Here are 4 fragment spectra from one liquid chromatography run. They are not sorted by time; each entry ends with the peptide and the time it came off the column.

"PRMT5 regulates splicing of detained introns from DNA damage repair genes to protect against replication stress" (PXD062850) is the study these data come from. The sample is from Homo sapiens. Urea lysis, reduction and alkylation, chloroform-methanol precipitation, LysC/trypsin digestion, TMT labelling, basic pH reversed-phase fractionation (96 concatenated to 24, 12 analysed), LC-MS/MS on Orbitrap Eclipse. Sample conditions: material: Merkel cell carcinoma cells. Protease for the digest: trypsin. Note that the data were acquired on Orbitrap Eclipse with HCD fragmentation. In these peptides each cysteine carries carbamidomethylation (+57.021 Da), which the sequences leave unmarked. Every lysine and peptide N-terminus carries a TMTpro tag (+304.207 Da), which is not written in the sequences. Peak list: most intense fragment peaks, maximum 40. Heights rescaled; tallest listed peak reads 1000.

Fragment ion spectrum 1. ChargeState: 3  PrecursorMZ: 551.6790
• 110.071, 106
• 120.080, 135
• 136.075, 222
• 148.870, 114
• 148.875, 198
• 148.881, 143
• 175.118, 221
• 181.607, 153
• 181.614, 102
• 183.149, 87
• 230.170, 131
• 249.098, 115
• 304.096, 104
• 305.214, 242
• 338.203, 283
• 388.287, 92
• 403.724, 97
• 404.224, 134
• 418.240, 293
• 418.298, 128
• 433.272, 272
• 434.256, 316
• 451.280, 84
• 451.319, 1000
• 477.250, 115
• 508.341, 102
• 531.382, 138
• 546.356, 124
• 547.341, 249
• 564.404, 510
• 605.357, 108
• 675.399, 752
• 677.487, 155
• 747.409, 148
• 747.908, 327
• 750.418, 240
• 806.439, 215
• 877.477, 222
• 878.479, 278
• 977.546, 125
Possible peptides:
* EIQMAVLLK: near certain
Interpreted peaks:
• 110.071, 106 <none>
• 120.080, 135 <none>
• 136.075, 222 <none>
• 148.870, 114 <none>
• 148.875, 198 <none>
• 148.881, 143 <none>
• 175.118, 221 <none>
• 181.607, 153 <none>
• 181.614, 102 <none>
• 183.149, 87 <none>
• 230.170, 131 <none>
• 249.098, 115 <none>
• 304.096, 104 <none>
• 305.214, 242 <whole tag>
• 338.203, 283 <none>
• 388.287, 92 <none>
• 403.724, 97 <none>
• 404.224, 134 <none>
• 418.240, 293 <none>
• 418.298, 128 <none>
• 433.272, 272 <none>
• 434.256, 316 <b1>
• 451.280, 84 <none>
• 451.319, 1000 <y1>
• 477.250, 115 <none>
• 508.341, 102 <none>
• 531.382, 138 <none>
• 546.356, 124 <none>
• 547.341, 249 <b2>
• 564.404, 510 <y2>
• 605.357, 108 <none>
• 675.399, 752 <b3>
• 677.487, 155 <y3>
• 747.409, 148 <none>
• 747.908, 327 <none>
• 750.418, 240 <none>
• 806.439, 215 <b4>
• 877.477, 222 <b5>
• 878.479, 278 <none>
• 977.546, 125 <none>
Eluted at 57.8 min

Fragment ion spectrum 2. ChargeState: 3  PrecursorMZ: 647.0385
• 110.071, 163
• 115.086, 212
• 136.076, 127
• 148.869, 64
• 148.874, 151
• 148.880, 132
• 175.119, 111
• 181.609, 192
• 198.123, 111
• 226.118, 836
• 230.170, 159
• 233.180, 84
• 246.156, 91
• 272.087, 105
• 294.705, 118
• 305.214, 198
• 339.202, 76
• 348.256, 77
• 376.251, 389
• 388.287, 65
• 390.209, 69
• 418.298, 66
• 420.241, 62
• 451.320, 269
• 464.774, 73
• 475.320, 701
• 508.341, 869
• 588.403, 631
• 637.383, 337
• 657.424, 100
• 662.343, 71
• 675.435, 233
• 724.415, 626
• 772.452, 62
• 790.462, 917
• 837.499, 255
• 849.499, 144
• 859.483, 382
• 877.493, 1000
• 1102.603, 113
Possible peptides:
* AVLSDSPQLSEGK: near certain
Interpreted peaks:
• 110.071, 163 <none>
• 115.086, 212 <none>
• 136.076, 127 <none>
• 148.869, 64 <none>
• 148.874, 151 <none>
• 148.880, 132 <none>
• 175.119, 111 <none>
• 181.609, 192 <none>
• 198.123, 111 <PQ-28 internal>
• 226.118, 836 <PQ internal>
• 230.170, 159 <none>
• 233.180, 84 <none>
• 246.156, 91 <none>
• 272.087, 105 <none>
• 294.705, 118 <none>
• 305.214, 198 <whole tag>
• 339.202, 76 <PQL internal>
• 348.256, 77 <a1>
• 376.251, 389 <b1>
• 388.287, 65 <none>
• 390.209, 69 <none>
• 418.298, 66 <none>
• 420.241, 62 <none>
• 451.320, 269 <y1>
• 464.774, 73 <none>
• 475.320, 701 <b2>
• 508.341, 869 <y2>
• 588.403, 631 <b3>
• 637.383, 337 <y3>
• 657.424, 100 <b4-18>
• 662.343, 71 <none>
• 675.435, 233 <b4>
• 724.415, 626 <y4>
• 772.452, 62 <b5-18>
• 790.462, 917 <b5>
• 837.499, 255 <y5>
• 849.499, 144 <a6>
• 859.483, 382 <b6-18>
• 877.493, 1000 <b6>
• 1102.603, 113 <b8>
Eluted at 29.9 min

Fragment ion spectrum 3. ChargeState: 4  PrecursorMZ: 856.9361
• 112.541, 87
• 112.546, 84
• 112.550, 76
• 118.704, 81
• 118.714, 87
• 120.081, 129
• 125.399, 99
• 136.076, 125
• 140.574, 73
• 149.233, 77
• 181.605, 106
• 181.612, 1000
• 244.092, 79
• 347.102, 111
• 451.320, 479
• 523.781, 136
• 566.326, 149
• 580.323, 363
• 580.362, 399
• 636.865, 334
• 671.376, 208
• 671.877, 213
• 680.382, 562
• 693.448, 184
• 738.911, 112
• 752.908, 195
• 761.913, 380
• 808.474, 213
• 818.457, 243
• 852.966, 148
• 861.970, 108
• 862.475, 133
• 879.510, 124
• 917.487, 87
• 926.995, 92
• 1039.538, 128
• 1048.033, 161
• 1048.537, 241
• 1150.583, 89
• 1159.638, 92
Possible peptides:
* RPSEGQSLISYLSEQDFGSCADLEK: near certain
Interpreted peaks:
• 112.541, 87 <none>
• 112.546, 84 <none>
• 112.550, 76 <none>
• 118.704, 81 <none>
• 118.714, 87 <none>
• 120.081, 129 <Imm-F>
• 125.399, 99 <none>
• 136.076, 125 <Imm-Y>
• 140.574, 73 <none>
• 149.233, 77 <none>
• 181.605, 106 <none>
• 181.612, 1000 <none>
• 244.092, 79 <QD internal>
• 347.102, 111 <CAD internal>
• 451.320, 479 <y1>
• 523.781, 136 <b7(2+)>
• 566.326, 149 <none>
• 580.323, 363 <b8(2+)>
• 580.362, 399 <y2>
• 636.865, 334 <b9(2+)>
• 671.376, 208 <b10-18(2+)>
• 671.877, 213 <b10-18(2+)+i>
• 680.382, 562 <b10(2+)>
• 693.448, 184 <y3>
• 738.911, 112 <none>
• 752.908, 195 <b11-18(2+)>
• 761.913, 380 <b11(2+)>
• 808.474, 213 <y4>
• 818.457, 243 <b12(2+)>
• 852.966, 148 <b13-18(2+)>
• 861.970, 108 <b13(2+)>
• 862.475, 133 <b13(2+)+i>
• 879.510, 124 <y5>
• 917.487, 87 <b14-18(2+)>
• 926.995, 92 <none>
• 1039.538, 128 <y6>
• 1048.033, 161 <b16(2+)>
• 1048.537, 241 <b16(2+)+i>
• 1150.583, 89 <none>
• 1159.638, 92 <b8>
Eluted at 61.2 min

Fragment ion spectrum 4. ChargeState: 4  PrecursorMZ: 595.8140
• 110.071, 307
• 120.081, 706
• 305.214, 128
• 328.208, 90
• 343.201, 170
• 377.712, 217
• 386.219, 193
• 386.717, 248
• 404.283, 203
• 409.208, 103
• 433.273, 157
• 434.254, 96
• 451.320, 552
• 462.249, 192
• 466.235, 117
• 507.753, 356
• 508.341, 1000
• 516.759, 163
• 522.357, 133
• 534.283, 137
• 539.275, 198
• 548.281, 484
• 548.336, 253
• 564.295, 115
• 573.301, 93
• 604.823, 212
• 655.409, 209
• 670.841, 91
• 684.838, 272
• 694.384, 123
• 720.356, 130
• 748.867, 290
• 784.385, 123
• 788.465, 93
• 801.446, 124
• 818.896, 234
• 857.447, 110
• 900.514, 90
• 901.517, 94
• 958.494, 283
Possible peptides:
* QFNYTHICAGASAFGK: near certain
Interpreted peaks:
• 110.071, 307 <Imm-H>
• 120.081, 706 <Imm-F>
• 305.214, 128 <whole tag>
• 328.208, 90 <y3(2+)>
• 343.201, 170 <none>
• 377.712, 217 <none>
• 386.219, 193 <none>
• 386.717, 248 <none>
• 404.283, 203 <none>
• 409.208, 103 <none>
• 433.273, 157 <b1>
• 434.254, 96 <none>
• 451.320, 552 <y1>
• 462.249, 192 <none>
• 466.235, 117 <none>
• 507.753, 356 <none>
• 508.341, 1000 <y2>
• 516.759, 163 <none>
• 522.357, 133 <none>
• 534.283, 137 <none>
• 539.275, 198 <b6-18(2+)>
• 548.281, 484 <b6(2+)>
• 548.336, 253 <none>
• 564.295, 115 <none>
• 573.301, 93 <none>
• 604.823, 212 <b7(2+)>
• 655.409, 209 <y3>
• 670.841, 91 <none>
• 684.838, 272 <b8(2+)>
• 694.384, 123 <b3>
• 720.356, 130 <b9(2+)>
• 748.867, 290 <b10(2+)>
• 784.385, 123 <b11(2+)>
• 788.465, 93 <none>
• 801.446, 124 <none>
• 818.896, 234 <b12-18(2+)>
• 857.447, 110 <b4>
• 900.514, 90 <none>
• 901.517, 94 <none>
• 958.494, 283 <b5>
Eluted at 37.2 min